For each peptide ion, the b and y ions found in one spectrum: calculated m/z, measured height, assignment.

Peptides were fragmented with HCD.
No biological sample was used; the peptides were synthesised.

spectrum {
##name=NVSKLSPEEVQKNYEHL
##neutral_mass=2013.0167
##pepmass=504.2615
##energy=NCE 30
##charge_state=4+
132.102 / 0.40 [y1]
214.119 / 0.24 [b2]
269.161 / 0.43 [y2]
301.151 / 0.02 [b3]
398.203 / 0.05 [y3]
402.206 / 0.07 [y6^2]
462.561 / 0.67 [y11^3]
466.235 / 0.12 [y7^2]
485.260 / 0.10 [b13^3]
515.769 / 0.24 [y8^2]
561.267 / 0.12 [y4]
571.965 / 0.14 [y14^3]
580.291 / 0.74 [y9^2]
600.976 / 0.64 [y15^3]
628.315 / 0.10 [b16^3]
633.999 / 0.14 [y16^3]
644.812 / 0.21 [y10^2]
675.310 / 0.31 [y5]
693.338 / 1.00 [y11^2]
736.854 / 0.60 [y12^2]
793.396 / 0.50 [y13^2]
803.405 / 0.17 [y6]
931.463 / 0.07 [y7]
1030.532 / 0.05 [y8]
1159.574 / 0.10 [y9]
}

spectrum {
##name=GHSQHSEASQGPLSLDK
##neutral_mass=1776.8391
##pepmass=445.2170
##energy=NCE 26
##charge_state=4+
147.113 / 0.07 [y1]
195.088 / 0.07 [b2]
231.632 / 0.02 [y4^2]
262.140 / 0.14 [y2]
307.798 / 0.03 [b9^3]
336.700 / 0.41 [y6^2]
350.485 / 0.01 [b10^3]
365.211 / 0.08 [y7^2]
369.492 / 0.06 [b11^3]
375.224 / 0.11 [y3]
382.160 / 0.08 [b7^2]
417.678 / 0.22 [b8^2]
429.240 / 0.01 [y8^2]
461.194 / 0.31 [b9^2]
462.256 / 0.68 [y4]
468.548 / 0.03 [b14^3]
525.223 / 0.13 [b10^2]
547.237 / 0.02 [b5]
553.734 / 1.00 [b11^2]
575.340 / 0.36 [y5]
602.260 / 0.04 [b12^2]
672.393 / 0.29 [y6]
729.414 / 0.20 [y7]
763.312 / 0.02 [b7]
834.349 / 0.04 [b8]
921.381 / 0.02 [b9]
}

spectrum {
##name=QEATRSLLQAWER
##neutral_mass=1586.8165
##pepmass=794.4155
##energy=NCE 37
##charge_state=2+
175.119 / 1.00 [y1]
258.108 / 0.16 [b2]
304.162 / 0.12 [y2]
329.146 / 0.08 [b3]
490.241 / 0.12 [y3]
561.278 / 0.20 [y4]
586.294 / 0.08 [b5]
665.865 / 0.48 [y11^2]
673.326 / 0.04 [b6]
689.337 / 0.20 [y5]
730.386 / 0.08 [y12^2]
786.410 / 0.36 [b7]
802.421 / 0.32 [y6]
899.495 / 0.12 [b8]
915.505 / 0.16 [y7]
1002.537 / 0.52 [y8]
1027.553 / 0.16 [b9]
1098.590 / 0.24 [b10]
1284.670 / 0.08 [b11]
1413.712 / 0.16 [b12]
}

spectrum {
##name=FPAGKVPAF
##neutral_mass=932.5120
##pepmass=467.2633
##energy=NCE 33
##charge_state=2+
166.086 / 0.27 [y1]
237.123 / 0.05 [y2]
245.128 / 0.13 [b2]
316.166 / 0.04 [b3]
334.176 / 0.61 [y3]
349.205 / 0.02 [b7^2]
384.724 / 0.05 [b8^2]
393.729 / 1.00 [y8^2]
433.245 / 0.08 [y4]
501.282 / 0.04 [b5]
561.340 / 0.01 [y5]
600.350 / 0.09 [b6]
618.361 / 0.19 [y6]
689.398 / 0.29 [y7]
768.440 / 0.04 [b8]
786.451 / 0.06 [y8]
}

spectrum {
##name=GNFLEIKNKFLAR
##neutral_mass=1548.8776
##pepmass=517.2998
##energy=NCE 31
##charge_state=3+
172.072 / 0.47 [b2]
175.119 / 0.14 [y1]
246.156 / 0.10 [y2]
253.658 / 0.02 [y4^2]
317.705 / 0.02 [y5^2]
319.140 / 0.25 [b3]
359.240 / 0.23 [y3]
374.727 / 0.07 [y6^2]
432.224 / 0.02 [b4]
438.774 / 0.23 [y7^2]
495.316 / 0.44 [y8^2]
506.309 / 0.41 [y4]
559.838 / 0.72 [y9^2]
561.267 / 0.01 [b5]
596.330 / 0.02 [b10^2]
616.380 / 1.00 [y10^2]
634.404 / 0.10 [y5]
689.914 / 0.72 [y11^2]
748.446 / 0.23 [y6]
876.541 / 0.11 [y7]
989.625 / 0.04 [y8]
1118.668 / 0.02 [y9]
}

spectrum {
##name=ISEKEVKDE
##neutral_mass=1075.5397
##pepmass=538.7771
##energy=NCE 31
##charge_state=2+
148.060 / 0.36 [y1]
201.123 / 0.25 [b2]
263.087 / 0.36 [y2]
330.166 / 0.03 [b3]
374.198 / 0.08 [y6^2]
391.182 / 0.24 [y3]
407.737 / 0.03 [b7^2]
438.719 / 0.18 [y7^2]
458.261 / 0.05 [b4]
465.251 / 0.44 [b8^2]
482.235 / 1.00 [y8^2]
490.251 / 0.18 [y4]
587.304 / 0.15 [b5]
619.293 / 0.19 [y5]
686.372 / 0.22 [b6]
747.388 / 0.25 [y6]
814.467 / 0.08 [b7]
876.431 / 0.22 [y7]
963.463 / 0.44 [y8]
}

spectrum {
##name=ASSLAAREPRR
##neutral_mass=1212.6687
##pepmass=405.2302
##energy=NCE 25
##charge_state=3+
159.076 / 0.12 [b2]
175.119 / 0.12 [y1]
214.640 / 1.00 [y3^2]
246.108 / 0.01 [b3]
392.730 / 0.04 [y6^2]
428.249 / 0.18 [y7^2]
484.791 / 0.14 [y8^2]
520.286 / 0.11 [b10^2]
528.307 / 0.73 [y9^2]
571.823 / 0.56 [y10^2]
657.368 / 0.01 [b7]
786.410 / 0.26 [b8]
}

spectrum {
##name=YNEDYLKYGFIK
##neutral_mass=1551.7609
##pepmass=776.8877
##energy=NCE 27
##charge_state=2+
147.113 / 0.63 [y1]
260.197 / 0.34 [y2]
278.114 / 0.96 [b2]
407.156 / 0.29 [b3]
407.265 / 0.09 [y3]
464.287 / 0.37 [y4]
516.300 / 0.06 [y8^2]
522.183 / 0.41 [b4]
573.813 / 0.14 [y9^2]
627.350 / 0.71 [y5]
638.335 / 0.59 [y10^2]
647.293 / 0.02 [b10^2]
685.246 / 0.18 [b5]
695.356 / 1.00 [y11^2]
703.835 / 0.02 [b11^2]
755.445 / 0.70 [y6]
798.330 / 0.22 [b6]
868.529 / 0.54 [y7]
926.425 / 0.05 [b7]
1031.592 / 0.42 [y8]
1089.489 / 0.09 [b8]
1146.619 / 0.51 [y9]
1275.662 / 0.56 [y10]
1293.579 / 0.22 [b10]
1389.705 / 0.09 [y11]
1406.663 / 0.15 [b11]
}